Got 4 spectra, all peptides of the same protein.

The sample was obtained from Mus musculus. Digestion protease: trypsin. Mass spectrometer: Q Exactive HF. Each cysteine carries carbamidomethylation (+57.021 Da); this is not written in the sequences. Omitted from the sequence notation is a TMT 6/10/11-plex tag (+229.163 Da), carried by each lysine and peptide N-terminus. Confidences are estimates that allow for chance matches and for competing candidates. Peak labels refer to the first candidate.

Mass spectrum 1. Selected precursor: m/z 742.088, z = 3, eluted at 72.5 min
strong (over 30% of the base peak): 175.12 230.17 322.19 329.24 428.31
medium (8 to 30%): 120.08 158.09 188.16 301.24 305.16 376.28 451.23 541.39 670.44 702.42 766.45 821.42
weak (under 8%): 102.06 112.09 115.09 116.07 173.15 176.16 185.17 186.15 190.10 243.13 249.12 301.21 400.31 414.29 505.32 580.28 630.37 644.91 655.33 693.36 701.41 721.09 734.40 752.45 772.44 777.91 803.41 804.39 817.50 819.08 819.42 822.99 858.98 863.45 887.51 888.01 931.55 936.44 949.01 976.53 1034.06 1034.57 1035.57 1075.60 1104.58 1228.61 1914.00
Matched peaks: 102.06 imm(E), 112.09 imm(R-NH3), 120.08 imm(F), 158.09 y1-NH3, 175.12 y1, 230.17 whole tag, 243.13 internal-IE, 301.24 a1, 305.16 y2-NH3, 322.19 y2, 329.24 b1, 400.31 a2, 428.31 b2, 451.23 y3, 541.39 b3, 580.28 y4, 644.91 b7 2+, 670.44 b4, 693.36 y5, 702.42 b8 2+, 734.40 internal-FNKD, 766.45 b9 2+, 777.91 y10 2+, 803.41 y6-H2O, 804.39 y6-NH3, 817.50 b5, 821.42 y6, 822.99 b10 2+, 887.51 b11 2+, 888.01 b11 2+ M+1, 931.55 b6, 936.44 y7
Rank 1: VVIEFNKDQLEEFR (secure, 99%)

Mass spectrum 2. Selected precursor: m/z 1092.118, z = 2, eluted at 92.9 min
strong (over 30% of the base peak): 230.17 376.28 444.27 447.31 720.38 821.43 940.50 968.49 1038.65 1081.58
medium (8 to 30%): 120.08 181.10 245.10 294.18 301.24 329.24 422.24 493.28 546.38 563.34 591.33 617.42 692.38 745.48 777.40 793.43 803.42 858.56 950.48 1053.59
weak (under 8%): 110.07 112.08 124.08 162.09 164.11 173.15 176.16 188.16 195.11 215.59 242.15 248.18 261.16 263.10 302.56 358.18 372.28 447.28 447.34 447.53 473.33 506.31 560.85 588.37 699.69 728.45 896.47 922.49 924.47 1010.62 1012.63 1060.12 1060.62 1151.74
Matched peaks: 120.08 imm(F), 230.17 whole tag, 242.15 internal-LQ, 245.10 internal-PM(+15.99), 261.16 internal-FL, 263.10 internal-DF, 301.24 a1, 329.24 b1, 358.18 internal-LPM(+15.99), 376.28 y1, 444.27 b2, 447.31 y2, 546.38 y3, 563.34 a3, 591.33 b3, 617.42 y4, 692.38 a4, 720.38 b4, 728.45 y5-NH3, 745.48 y5, 793.43 a5, 803.42 b5-H2O, 821.43 b5, 858.56 y6, 940.50 a6, 950.48 b6-H2O, 968.49 b6, 1038.65 y8-CH4SO, 1053.59 a7, 1060.12 p-CH4SO 2+, 1081.58 b7, 1151.74 y9-CH4SO
Rank 1: VDFETFLPM(+15.99)LQAVAK (secure, 99%)

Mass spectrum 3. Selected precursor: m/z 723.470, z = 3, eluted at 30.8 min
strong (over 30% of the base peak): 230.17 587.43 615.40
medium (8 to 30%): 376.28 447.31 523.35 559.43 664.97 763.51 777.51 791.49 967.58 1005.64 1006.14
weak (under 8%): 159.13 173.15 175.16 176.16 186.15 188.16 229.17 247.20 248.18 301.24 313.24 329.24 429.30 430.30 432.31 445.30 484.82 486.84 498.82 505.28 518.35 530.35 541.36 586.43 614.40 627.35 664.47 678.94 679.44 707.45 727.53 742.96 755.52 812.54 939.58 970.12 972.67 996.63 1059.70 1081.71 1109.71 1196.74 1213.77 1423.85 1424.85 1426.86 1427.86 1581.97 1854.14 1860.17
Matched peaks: 230.17 whole tag, 376.28 y1, 429.30 y2-H2O, 445.30 internal-SK, 447.31 y2, 486.84 y5 2+, 498.82 b6 2+, 518.35 y3, 530.35 y6 2+, 559.43 a1, 587.43 b1, 615.40 y4, 678.94 y9 2+, 707.45 y10 2+, 727.53 a3, 742.96 y11 2+, 755.52 b3, 777.51 b9 2+, 791.49 y12 2+, 812.54 b4, 972.67 y5, 996.63 b6, 1059.70 y6, 1081.71 a7, 1109.71 b7, 1196.74 b8, 1581.97 y12
Rank 1: KPAGPSISKPAAK (secure, 99%)

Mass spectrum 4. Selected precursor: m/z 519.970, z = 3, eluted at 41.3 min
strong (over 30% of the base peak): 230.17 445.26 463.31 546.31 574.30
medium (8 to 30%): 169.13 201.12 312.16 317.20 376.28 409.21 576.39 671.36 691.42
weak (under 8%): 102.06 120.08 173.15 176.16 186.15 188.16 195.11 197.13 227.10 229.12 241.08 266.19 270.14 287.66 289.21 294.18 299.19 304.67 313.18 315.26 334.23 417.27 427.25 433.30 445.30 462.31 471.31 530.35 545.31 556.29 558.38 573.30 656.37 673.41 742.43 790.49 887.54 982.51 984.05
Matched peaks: 102.06 imm(E), 169.13 internal-PV-CO, 195.11 internal-PP, 197.13 internal-PV, 201.12 internal-LS, 227.10 internal-EP, 229.12 internal-DL, 230.17 whole tag, 289.21 a1, 294.18 internal-PPV, 312.16 internal-PVD, 317.20 b1, 376.28 y1, 409.21 internal-PPVD, 417.27 a2, 427.25 b2-H2O, 445.26 b2, 445.30 y2-H2O, 463.31 y2, 546.31 a3, 556.29 b3-H2O, 558.38 y3-H2O, 574.30 b3, 576.39 y3, 671.36 b4, 673.41 y4-H2O, 691.42 y4, 790.49 y5, 887.54 y6, 982.51 b7
Rank 1: SQEPPVDLSK (secure, 99%)

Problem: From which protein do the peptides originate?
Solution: Myosin light chain 6B (Myl6b, Q8CI43).

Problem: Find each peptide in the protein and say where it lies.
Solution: KPAGPSISKPAAK (11-23), SQEPPVDLSK (46-55), VVIEFNKDQLEEFR (56-69), VDFETFLPMLQAVAK (121-135).

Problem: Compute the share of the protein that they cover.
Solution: Out of 207 residues, 52; that is 25%.